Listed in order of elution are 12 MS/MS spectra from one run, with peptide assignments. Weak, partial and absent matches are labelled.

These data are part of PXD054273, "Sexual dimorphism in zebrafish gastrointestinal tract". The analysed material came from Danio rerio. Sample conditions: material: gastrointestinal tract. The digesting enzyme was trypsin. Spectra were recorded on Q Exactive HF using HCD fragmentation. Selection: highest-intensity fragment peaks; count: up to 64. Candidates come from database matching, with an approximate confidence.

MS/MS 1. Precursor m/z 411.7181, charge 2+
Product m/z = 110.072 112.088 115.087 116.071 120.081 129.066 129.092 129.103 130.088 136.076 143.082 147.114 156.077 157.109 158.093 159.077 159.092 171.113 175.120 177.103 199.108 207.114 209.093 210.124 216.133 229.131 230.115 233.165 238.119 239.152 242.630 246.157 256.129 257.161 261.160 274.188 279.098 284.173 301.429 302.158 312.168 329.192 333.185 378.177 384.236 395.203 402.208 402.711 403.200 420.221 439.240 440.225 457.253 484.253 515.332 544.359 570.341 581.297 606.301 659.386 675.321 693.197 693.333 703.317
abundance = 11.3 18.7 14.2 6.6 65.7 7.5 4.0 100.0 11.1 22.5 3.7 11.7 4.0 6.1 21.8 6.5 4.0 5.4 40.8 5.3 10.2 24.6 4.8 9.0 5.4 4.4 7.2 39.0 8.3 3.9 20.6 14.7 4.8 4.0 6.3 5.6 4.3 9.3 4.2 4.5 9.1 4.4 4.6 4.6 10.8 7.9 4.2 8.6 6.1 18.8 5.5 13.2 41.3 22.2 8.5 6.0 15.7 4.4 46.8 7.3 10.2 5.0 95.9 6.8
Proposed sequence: KSWSSAR as its M+1 isotope
Posterior probability: 99%
Could also be: nothing close
Peak labels:
175.120	y(1)
246.157	y(2)
333.185	y(3)
420.221	y(4)
606.301	y(5)
693.333	y(6)
216.133	b(2)
157.109	y(1)-H2O
158.093	y(1)-NH3
229.131	y(2)-NH3
402.208	y(4)-H2O
675.321	y(6)-H2O
199.108	b(2)-NH3
112.088	imm R-NH3
159.092	imm W

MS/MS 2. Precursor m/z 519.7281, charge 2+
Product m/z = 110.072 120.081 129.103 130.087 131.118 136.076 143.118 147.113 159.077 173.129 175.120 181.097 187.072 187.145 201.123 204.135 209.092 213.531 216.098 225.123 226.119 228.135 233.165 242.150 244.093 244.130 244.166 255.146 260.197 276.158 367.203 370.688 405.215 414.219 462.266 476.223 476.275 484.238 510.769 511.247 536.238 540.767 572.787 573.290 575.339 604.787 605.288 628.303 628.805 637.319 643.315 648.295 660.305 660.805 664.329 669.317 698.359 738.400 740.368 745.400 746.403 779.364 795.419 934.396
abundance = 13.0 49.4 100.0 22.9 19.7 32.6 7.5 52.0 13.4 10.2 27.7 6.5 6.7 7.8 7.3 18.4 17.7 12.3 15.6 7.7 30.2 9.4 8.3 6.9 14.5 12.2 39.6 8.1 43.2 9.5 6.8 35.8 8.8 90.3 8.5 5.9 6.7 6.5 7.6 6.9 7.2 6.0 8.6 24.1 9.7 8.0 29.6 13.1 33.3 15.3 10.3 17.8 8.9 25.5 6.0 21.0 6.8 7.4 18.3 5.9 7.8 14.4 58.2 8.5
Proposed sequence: NEFESAADR
Posterior probability: 30%
Could also be: nothing close
Peak labels:
175.120	y(1)
648.295	y(6)
244.093	b(2)
216.098	a(2)
120.081	imm F

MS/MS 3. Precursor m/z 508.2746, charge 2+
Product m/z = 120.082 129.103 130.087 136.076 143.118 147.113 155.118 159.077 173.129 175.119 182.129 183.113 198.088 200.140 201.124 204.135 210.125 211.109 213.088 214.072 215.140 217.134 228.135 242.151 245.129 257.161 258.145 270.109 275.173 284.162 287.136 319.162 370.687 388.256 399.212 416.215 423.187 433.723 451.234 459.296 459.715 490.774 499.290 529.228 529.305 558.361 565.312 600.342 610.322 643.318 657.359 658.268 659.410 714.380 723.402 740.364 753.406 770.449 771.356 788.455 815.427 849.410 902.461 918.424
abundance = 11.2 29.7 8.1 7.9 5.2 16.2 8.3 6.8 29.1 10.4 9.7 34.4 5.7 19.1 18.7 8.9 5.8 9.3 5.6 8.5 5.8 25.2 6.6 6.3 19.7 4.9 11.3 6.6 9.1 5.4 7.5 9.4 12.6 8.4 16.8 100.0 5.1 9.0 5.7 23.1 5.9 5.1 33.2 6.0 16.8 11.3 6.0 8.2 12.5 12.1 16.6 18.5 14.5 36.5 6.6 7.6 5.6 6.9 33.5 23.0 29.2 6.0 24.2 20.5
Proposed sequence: LSTGGALPD(cam)K
Posterior probability: 75%
Could also be: nothing close
Peak labels:
147.113	y(1)
319.162	y(2)
529.305	y(4)
657.359	y(6)
714.380	y(7)
815.427	y(8)
902.461	y(9)
201.124	b(2)
416.215	b(5)
600.342	b(7)
129.103	y(1)-H2O
130.087	y(1)-NH3
399.212	y(8)-H2O++
183.113	b(2)-H2O
284.162	b(3)-H2O
173.129	a(2)
159.077	int(TG)
242.151	int(GAL)
270.109	int(PD(cam))
287.136	int(TGGA)

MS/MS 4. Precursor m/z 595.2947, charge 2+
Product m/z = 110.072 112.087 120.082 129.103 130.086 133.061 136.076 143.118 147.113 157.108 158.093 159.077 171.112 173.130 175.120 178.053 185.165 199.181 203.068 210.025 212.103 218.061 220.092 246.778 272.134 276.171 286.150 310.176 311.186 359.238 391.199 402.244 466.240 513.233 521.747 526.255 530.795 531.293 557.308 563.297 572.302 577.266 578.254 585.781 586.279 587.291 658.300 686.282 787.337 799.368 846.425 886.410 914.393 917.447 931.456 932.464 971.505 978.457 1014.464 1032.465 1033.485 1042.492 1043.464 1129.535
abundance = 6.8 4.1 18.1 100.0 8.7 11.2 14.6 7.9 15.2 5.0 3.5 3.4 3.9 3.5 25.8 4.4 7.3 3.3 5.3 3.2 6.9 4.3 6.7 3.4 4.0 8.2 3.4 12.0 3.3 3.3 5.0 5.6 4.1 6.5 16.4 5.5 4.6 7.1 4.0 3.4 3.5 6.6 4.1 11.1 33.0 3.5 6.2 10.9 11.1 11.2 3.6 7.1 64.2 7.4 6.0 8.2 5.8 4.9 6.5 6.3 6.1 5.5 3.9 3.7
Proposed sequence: RDAWEEVQR as its M+1 isotope
Posterior probability: 99%
Could also be: nothing close
Peak labels:
175.120	y(1)
402.244	y(3)
531.293	y(4)
846.425	y(6)
917.447	y(7)
1032.465	y(8)
272.134	b(2)
658.300	b(5)
787.337	b(6)
886.410	b(7)
1014.464	b(8)
157.108	y(1)-H2O
158.093	y(1)-NH3
286.150	y(2)-NH3
585.781	prec-H2O++
586.279	prec-NH3++
112.087	imm R-NH3

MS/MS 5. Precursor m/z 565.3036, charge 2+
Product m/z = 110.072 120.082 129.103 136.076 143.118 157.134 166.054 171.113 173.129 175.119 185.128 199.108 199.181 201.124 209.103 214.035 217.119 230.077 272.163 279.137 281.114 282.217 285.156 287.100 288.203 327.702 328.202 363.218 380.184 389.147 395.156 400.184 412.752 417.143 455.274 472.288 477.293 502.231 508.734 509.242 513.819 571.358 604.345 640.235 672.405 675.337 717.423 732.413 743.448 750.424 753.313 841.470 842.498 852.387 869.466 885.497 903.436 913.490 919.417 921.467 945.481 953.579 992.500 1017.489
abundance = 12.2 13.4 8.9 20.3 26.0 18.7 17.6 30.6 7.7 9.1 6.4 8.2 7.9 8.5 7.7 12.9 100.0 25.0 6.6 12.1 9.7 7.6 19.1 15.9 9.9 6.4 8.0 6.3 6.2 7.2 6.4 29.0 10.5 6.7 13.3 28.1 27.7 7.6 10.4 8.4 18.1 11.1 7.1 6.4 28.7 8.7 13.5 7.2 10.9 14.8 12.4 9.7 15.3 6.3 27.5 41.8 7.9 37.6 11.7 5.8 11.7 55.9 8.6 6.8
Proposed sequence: ALNRPPTYPT
Posterior probability: 55%
Could also be: nothing close
Peak labels:
217.119	y(2)
380.184	y(3)
675.337	y(6)
945.481	y(8)
185.128	b(2)
455.274	b(4)
750.424	b(7)
913.490	b(8)
199.108	y(2)-H2O
732.413	b(7)-H2O
157.134	a(2)
885.497	a(8)
136.076	imm Y

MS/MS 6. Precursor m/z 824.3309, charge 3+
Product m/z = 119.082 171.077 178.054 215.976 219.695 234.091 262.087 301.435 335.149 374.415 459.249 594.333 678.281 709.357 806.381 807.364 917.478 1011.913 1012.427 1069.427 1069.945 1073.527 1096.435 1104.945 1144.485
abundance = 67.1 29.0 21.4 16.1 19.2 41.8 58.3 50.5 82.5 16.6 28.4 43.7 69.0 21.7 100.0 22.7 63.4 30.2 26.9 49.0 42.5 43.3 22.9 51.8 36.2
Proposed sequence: TC(cam)AN(deam)GAC(cam)YNNAQHC(cam)NGILDC(cam)R as its M+1 isotope
Posterior probability: 60%
Could also be: nothing close
Peak labels:
335.149	y(2)
1144.485	y(9)
1011.913	y(17)++
1069.427	y(18)++
1104.945	y(19)++
262.087	b(2)
1096.435	y(19)-NH3++
234.091	a(2)

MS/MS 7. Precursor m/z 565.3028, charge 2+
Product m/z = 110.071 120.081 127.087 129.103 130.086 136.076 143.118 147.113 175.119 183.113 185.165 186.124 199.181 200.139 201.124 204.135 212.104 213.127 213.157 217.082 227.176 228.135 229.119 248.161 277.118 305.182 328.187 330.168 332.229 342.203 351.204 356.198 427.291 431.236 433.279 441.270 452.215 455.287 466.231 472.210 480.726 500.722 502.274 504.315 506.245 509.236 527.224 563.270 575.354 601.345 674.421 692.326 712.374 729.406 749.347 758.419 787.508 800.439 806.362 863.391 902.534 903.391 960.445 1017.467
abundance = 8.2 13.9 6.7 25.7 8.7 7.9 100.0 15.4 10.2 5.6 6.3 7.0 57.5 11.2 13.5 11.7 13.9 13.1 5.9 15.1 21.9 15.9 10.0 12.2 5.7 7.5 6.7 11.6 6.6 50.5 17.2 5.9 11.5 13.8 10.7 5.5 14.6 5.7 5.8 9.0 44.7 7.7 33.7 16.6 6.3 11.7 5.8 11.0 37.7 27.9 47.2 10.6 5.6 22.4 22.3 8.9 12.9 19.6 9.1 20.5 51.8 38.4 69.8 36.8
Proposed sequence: TDLAQVAGAAGR
Posterior probability: 90%
Could also be: nothing close
Peak labels:
175.119	y(1)
431.236	y(5)
502.274	y(6)
601.345	y(7)
729.406	y(8)
800.439	y(9)
217.082	b(2)
330.168	b(3)
712.374	y(8)-NH3

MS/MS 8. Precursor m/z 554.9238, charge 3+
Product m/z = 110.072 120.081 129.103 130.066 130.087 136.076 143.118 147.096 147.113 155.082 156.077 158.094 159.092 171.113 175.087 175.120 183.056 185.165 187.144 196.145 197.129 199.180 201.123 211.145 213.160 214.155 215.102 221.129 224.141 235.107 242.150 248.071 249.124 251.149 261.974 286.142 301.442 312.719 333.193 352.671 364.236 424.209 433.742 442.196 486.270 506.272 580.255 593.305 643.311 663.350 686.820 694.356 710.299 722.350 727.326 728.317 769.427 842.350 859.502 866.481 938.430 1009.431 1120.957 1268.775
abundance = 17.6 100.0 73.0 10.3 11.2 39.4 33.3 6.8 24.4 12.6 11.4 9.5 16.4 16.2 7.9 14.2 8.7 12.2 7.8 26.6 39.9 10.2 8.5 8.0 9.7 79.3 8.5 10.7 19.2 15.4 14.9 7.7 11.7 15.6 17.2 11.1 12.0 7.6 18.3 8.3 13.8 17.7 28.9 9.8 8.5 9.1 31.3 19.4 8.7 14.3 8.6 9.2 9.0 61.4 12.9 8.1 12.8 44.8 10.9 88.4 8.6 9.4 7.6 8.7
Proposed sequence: IHLGGDEVDFSC(cam)WK
Posterior probability: 99%
Could also be: nothing close
Peak labels:
147.113	y(1)
333.193	y(2)
580.255	y(4)
727.326	y(5)
842.350	y(6)
251.149	b(2)
364.236	b(3)
593.305	b(6)
722.350	b(7)
129.103	y(1)-H2O
130.087	y(1)-NH3
710.299	y(5)-NH3
352.671	b(7)-H2O++
694.356	a(7)
110.072	imm H
120.081	imm F
159.092	imm W

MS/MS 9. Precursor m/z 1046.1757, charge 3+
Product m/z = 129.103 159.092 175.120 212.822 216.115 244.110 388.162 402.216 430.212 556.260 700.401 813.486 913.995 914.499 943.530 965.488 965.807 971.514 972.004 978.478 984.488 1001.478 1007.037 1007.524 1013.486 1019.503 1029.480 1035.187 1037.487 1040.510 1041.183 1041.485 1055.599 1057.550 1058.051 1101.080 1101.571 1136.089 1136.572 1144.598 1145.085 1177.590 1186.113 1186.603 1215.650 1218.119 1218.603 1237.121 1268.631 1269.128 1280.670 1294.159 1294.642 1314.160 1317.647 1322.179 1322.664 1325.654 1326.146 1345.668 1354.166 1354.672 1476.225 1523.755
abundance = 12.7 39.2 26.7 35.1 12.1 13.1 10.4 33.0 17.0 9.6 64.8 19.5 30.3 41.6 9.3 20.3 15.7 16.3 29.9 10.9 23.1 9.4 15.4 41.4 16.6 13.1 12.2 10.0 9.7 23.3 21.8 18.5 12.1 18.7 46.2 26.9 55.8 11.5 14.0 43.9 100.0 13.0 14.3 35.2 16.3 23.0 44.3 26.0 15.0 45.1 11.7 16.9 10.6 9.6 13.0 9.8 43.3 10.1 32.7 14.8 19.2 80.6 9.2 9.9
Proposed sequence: VSGWGNTMSSTADSNK(cam)LQC(cam)LEIPILSDR
Posterior probability: 15%
Could also be: VSGWGNTMSSTAD(cam)SNKLQC(cam)LEIPILSDR, 15%; VSGWGNTM(cam)SSTADSNKLQC(cam)LEIPILSDR, 5%
Too few site-determining ions to place the modification firmly.
Peak labels, taking the likeliest candidate:
175.120	y(1)
700.401	y(6)
813.486	y(7)
1055.599	y(9)
1215.650	y(10)
1218.119	y(21)++
1268.631	y(22)++
1325.654	y(23)++
1354.166	y(24)++
430.212	b(4)
1345.668	y(24)-NH3++
402.216	a(4)
1040.510	prec-NH3+++
159.092	imm W

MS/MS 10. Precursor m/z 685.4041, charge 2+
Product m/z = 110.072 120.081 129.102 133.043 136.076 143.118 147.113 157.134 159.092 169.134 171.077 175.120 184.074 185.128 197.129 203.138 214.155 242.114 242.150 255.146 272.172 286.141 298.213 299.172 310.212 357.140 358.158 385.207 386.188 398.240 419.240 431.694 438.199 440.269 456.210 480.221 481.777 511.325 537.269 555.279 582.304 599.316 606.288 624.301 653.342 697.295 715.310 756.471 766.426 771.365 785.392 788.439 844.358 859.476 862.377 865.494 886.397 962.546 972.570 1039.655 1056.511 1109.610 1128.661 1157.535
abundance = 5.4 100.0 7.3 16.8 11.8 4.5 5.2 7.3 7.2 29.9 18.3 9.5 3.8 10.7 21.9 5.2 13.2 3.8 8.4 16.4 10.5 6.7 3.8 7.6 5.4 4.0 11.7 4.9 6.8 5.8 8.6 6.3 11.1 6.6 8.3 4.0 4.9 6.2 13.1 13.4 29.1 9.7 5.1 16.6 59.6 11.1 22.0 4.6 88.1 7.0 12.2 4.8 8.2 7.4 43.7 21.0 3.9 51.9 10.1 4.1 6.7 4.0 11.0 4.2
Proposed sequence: (cam)-ALGVLAQLVWSR
Posterior probability: 35%
Could also be: nothing close
Peak labels:
175.120	y(1)
788.439	y(6)
859.476	y(7)
972.570	y(8)
1128.661	y(10)
242.150	b(2)
299.172	b(3)
398.240	b(4)
511.325	b(5)
214.155	a(2)
159.092	imm W

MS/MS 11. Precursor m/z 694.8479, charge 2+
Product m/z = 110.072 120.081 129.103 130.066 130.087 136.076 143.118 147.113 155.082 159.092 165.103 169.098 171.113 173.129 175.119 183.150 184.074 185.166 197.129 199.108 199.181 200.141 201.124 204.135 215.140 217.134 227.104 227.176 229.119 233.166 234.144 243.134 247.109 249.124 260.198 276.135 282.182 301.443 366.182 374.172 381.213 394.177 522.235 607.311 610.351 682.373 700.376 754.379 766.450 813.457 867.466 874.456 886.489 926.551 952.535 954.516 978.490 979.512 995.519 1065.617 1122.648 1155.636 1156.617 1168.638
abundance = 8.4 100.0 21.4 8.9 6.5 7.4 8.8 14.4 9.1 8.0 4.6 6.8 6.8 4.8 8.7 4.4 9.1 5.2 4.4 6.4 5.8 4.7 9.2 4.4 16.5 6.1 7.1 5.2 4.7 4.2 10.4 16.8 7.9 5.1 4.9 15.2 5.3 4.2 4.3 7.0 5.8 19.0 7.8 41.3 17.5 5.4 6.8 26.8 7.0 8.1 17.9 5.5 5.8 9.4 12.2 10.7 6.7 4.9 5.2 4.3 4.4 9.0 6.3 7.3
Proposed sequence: (fo)-AFFQLFPEFSK
Posterior probability: 90%
Could also be: nothing close
Peak labels:
147.113	y(1)
234.144	y(2)
381.213	y(3)
607.311	y(5)
754.379	y(6)
867.466	y(7)
995.519	y(8)
247.109	b(2)
394.177	b(3)
522.235	b(4)
129.103	y(1)-H2O
130.087	y(1)-NH3
978.490	y(8)-NH3
366.182	a(3)
199.108	int(PE-CO)
227.104	int(PE)
276.135	int(FQ)
374.172	int(FPE)
120.081	imm F

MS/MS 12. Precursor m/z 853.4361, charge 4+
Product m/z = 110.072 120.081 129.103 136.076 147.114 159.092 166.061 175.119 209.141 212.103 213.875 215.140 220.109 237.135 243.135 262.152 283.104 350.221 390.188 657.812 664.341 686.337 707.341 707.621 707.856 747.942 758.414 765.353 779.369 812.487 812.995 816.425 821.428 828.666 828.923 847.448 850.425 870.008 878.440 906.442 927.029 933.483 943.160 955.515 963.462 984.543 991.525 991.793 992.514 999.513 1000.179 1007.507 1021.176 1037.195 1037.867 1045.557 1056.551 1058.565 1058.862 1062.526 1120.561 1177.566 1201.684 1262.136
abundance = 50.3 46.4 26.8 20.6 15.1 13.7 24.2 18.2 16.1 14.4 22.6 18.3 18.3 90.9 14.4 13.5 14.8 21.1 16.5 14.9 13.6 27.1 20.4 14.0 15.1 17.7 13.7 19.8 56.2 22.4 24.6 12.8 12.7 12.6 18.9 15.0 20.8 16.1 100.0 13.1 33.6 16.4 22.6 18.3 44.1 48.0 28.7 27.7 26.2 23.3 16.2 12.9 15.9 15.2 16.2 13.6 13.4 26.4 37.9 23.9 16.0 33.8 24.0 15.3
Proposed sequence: VHLGSVFM(ox)PHGLGHLLGIDVHDVGGYPEGVER as its M+1 isotope
Posterior probability: 85%
Could also be: nothing close
Peak labels:
175.119	y(1)
686.337	y(6)
906.442	y(8)
963.462	y(9)
1062.526	y(10)
1177.566	y(11)
657.812	y(12)++
707.341	y(13)++
1262.136	y(24)++
237.135	b(2)
350.221	b(3)
816.425	b(23)+++
847.448	b(16)-H2O++
209.141	a(2)
110.072	imm H
120.081	imm F
136.076	imm Y